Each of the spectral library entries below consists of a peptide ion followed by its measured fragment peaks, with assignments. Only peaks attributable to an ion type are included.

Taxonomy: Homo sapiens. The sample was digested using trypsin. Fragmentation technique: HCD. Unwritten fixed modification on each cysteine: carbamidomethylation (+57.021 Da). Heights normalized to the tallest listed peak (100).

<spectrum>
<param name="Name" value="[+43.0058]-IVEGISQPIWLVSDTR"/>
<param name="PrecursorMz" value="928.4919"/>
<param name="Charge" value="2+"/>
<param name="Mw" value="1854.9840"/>
<peak_list>
<Peak mass="201.123" intensity="3" annotation="internal IS"/>
<Peak mass="213.159" intensity="3" annotation="internal LV"/>
<Peak mass="216.097" intensity="3" annotation="internal SQ"/>
<Peak mass="229.118" intensity="8" annotation="internal VE"/>
<Peak mass="256.165" intensity="24" annotation="b2"/>
<Peak mass="276.166" intensity="22" annotation="y2"/>
<Peak mass="286.139" intensity="24" annotation="internal VEG"/>
<Peak mass="300.154" intensity="3" annotation="internal EGI"/>
<Peak mass="385.207" intensity="21" annotation="b3"/>
<Peak mass="391.192" intensity="2" annotation="y3"/>
<Peak mass="399.223" intensity="7" annotation="internal VEGI"/>
<Peak mass="442.229" intensity="66" annotation="b4"/>
<Peak mass="478.225" intensity="17" annotation="y4"/>
<Peak mass="510.308" intensity="2" annotation="internal PIWL"/>
<Peak mass="527.316" intensity="3" annotation="a5"/>
<Peak mass="555.313" intensity="16" annotation="b5"/>
<Peak mass="577.294" intensity="9" annotation="y5"/>
<Peak mass="624.334" intensity="4" annotation="b6-H2O"/>
<Peak mass="642.345" intensity="5" annotation="b6"/>
<Peak mass="690.377" intensity="13" annotation="y6"/>
<Peak mass="876.453" intensity="14" annotation="y7"/>
<Peak mass="989.545" intensity="3" annotation="y8"/>
<Peak mass="1068.582" intensity="4" annotation="y9-H2O"/>
<Peak mass="1086.592" intensity="100" annotation="y9"/>
<Peak mass="1196.637" intensity="3" annotation="y10-H2O"/>
<Peak mass="1197.626" intensity="5" annotation="y10-NH3"/>
<Peak mass="1214.651" intensity="18" annotation="y10"/>
<Peak mass="1284.657" intensity="4" annotation="y11-NH3"/>
<Peak mass="1301.683" intensity="58" annotation="y11"/>
<Peak mass="1414.762" intensity="6" annotation="y12"/>
<Peak mass="1471.787" intensity="17" annotation="y13"/>
<Peak mass="1600.837" intensity="7" annotation="y14"/>
</peak_list>
</spectrum>
Conf.: almost certain, 99%

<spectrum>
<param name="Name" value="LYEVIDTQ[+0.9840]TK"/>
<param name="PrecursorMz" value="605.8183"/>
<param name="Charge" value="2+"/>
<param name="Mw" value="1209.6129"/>
<peak_list>
<Peak mass="129.103" intensity="4" annotation="y1-H2O"/>
<Peak mass="136.077" intensity="56" annotation="Imm-Y"/>
<Peak mass="147.113" intensity="2" annotation="y1"/>
<Peak mass="229.120" intensity="4" annotation="internal EV"/>
<Peak mass="248.163" intensity="4" annotation="y2"/>
<Peak mass="249.161" intensity="100" annotation="a2"/>
<Peak mass="277.156" intensity="48" annotation="b2"/>
<Peak mass="293.115" intensity="6" annotation="internal YE"/>
<Peak mass="392.184" intensity="4" annotation="internal YEV"/>
<Peak mass="406.200" intensity="18" annotation="b3"/>
<Peak mass="478.252" intensity="6" annotation="y4"/>
<Peak mass="505.272" intensity="5" annotation="b4"/>
<Peak mass="593.275" intensity="22" annotation="y5"/>
<Peak mass="706.366" intensity="36" annotation="y6"/>
<Peak mass="805.437" intensity="35" annotation="y7"/>
<Peak mass="934.479" intensity="75" annotation="y8"/>
</peak_list>
</spectrum>
Conf.: almost certain, 99%